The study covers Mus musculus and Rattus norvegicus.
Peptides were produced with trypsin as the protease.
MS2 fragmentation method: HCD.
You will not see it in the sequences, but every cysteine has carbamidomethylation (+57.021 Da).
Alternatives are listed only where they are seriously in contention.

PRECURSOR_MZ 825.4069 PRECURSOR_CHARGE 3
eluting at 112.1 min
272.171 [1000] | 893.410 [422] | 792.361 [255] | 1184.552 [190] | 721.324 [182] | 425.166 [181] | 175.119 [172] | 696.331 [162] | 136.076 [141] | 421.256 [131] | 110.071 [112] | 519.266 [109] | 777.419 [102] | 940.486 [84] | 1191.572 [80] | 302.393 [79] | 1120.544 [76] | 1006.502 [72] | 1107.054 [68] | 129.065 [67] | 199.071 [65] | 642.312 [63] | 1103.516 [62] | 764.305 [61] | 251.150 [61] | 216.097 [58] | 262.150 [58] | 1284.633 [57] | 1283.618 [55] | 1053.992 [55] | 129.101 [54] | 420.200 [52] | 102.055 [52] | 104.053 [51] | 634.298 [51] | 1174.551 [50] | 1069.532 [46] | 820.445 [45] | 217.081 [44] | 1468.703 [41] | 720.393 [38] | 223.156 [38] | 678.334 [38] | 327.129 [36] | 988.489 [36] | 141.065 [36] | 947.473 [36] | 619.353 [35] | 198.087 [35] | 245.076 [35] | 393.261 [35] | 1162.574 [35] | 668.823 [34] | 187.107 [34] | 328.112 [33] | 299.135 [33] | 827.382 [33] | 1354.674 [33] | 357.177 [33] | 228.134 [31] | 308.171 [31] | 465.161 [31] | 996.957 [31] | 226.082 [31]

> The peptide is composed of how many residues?
It has 23 residues.

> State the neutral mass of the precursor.
M = (m/z − 1.00728) × 3 = 2473.199 Da.

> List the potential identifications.
HLGLPTTGYEDVANLTASDVMNR
Confidence in the match: 99%

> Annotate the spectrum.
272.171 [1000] [none] | 893.410 [422] [y8] | 792.361 [255] [y7] | 1184.552 [190] [b11] | 721.324 [182] [y6] | 425.166 [181] [none] | 175.119 [172] [y1] | 696.331 [162] [none] | 136.076 [141] [Imm-Y] | 421.256 [131] [b4] | 110.071 [112] [Imm-H] | 519.266 [109] [y4] | 777.419 [102] [b8] | 940.486 [84] [b9] | 1191.572 [80] [y11] | 302.393 [79] [none] | 1120.544 [76] [y10] | 1006.502 [72] [y9] | 1107.054 [68] [none] | 129.065 [67] [none] | 199.071 [65] [none] | 642.312 [63] [b12^2] | 1103.516 [62] [y10-NH3] | 764.305 [61] [none] | 251.150 [61] [b2] | 216.097 [58] [none] | 262.150 [58] [none] | 1284.633 [57] [b12 iso1] | 1283.618 [55] [b12] | 1053.992 [55] [none] | 129.101 [54] [none] | 420.200 [52] [y3] | 102.055 [52] [Imm-E] | 104.053 [51] [Imm-M] | 634.298 [51] [y5] | 1174.551 [50] [y11-NH3] | 1069.532 [46] [b10] | 820.445 [45] [none] | 217.081 [44] [int. ED-CO] | 1468.703 [41] [b14] | 720.393 [38] [b7] | 223.156 [38] [a2] | 678.334 [38] [none] | 327.129 [36] [none] | 988.489 [36] [y9-H2O] | 141.065 [36] [none] | 947.473 [36] [none] | 619.353 [35] [b6] | 198.087 [35] [none] | 245.076 [35] [int. ED] | 393.261 [35] [a4] | 1162.574 [35] [none] | 668.823 [34] [b13-H2O^2] | 187.107 [34] [none] | 328.112 [33] [none] | 299.135 [33] [none] | 827.382 [33] [none] | 1354.674 [33] [b13] | 357.177 [33] [int. PTTG] | 228.134 [31] [int. NL] | 308.171 [31] [b3] | 465.161 [31] [int. GYED] | 996.957 [31] [none] | 226.082 [31] [none]

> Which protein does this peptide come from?
Potassium channel subfamily T member 1 (Kcnt1, Q6ZPR4, Mus musculus), residues 1126 to 1148 (not unique: other genes encoding it, 1).

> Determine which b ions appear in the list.
b2, b3, b4, b6, b7, b8, b9, b10, b11, b12, b13 and b14.

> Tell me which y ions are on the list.
y1, y3, y4, y5, y6, y7, y8, y9, y10 and y11.